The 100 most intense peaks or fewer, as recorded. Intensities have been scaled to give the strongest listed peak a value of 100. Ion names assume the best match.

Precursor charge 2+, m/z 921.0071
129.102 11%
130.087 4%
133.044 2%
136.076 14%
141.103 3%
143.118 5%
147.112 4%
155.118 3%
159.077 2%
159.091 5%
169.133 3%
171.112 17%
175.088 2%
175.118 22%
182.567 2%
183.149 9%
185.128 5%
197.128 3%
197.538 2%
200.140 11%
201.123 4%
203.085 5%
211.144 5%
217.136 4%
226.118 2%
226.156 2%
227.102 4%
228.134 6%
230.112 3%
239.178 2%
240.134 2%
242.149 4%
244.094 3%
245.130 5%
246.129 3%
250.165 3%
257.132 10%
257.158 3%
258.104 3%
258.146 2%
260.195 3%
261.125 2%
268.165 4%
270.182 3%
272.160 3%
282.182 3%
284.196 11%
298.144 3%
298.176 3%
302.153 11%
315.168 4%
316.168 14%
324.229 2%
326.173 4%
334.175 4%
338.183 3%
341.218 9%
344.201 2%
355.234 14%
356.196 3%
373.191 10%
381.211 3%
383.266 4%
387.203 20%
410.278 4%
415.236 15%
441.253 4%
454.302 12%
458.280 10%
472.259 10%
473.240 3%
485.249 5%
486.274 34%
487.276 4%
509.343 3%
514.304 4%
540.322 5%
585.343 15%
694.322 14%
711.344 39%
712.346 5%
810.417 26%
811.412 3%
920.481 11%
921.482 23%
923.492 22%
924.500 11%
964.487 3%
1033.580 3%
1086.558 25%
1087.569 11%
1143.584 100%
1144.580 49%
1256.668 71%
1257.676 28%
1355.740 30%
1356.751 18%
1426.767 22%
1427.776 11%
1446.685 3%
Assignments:
y1 175.118
y2 338.183
y3 485.249
y5 711.344
y6 810.417
y7 923.492
y8 1086.558
y9 1143.584
y10 1256.668
y11 1355.740
y12 1426.767
b2 171.112
b3 302.153
b4 415.236
b5 486.274
b6 585.343
y5-NH3 694.322
a2 143.118
a5 458.280
internal-VP-CO 169.133
internal-AM-CO 175.088
internal-LA 185.128
internal-VP 197.128
internal-AM 203.085
internal-ML-CO 217.136
internal-PE 227.102
internal-ML 245.130
internal-VIG 270.182
internal-LAV 284.196
internal-AML 316.168
internal-VPE 326.173
internal-IGY 334.175
internal-AVIG 341.218
internal-AMLA 387.203
internal-VPEF 473.240
Imm-Y 136.076
b5 isotope 487.276
y5 isotope 712.346
y7 isotope 924.500
y8 isotope 1087.569
y9 isotope 1144.580
y10 isotope 1257.676
y11 isotope 1356.751
y12 isotope 1427.776
Best hit: VAMLAVIGYIVPEFYR [0.99]
Modified residues: none; Formula: C89H137N19O21S; Calculated monoisotopic mass: 1839.9957 Da; Precursor error: +2.1 ppm; Bonds covered: 13 of 15; Protein's organism: Phaeodactylum tricornutum; Precursor neutral mass: 1840.000 Da

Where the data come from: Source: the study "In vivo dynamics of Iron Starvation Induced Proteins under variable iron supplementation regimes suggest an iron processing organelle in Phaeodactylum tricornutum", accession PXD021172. Sample from Phaeodactylum tricornutum. The sample: material: cells. Protein digestion was performed with trypsin. Which instrument? Q Exactive Plus.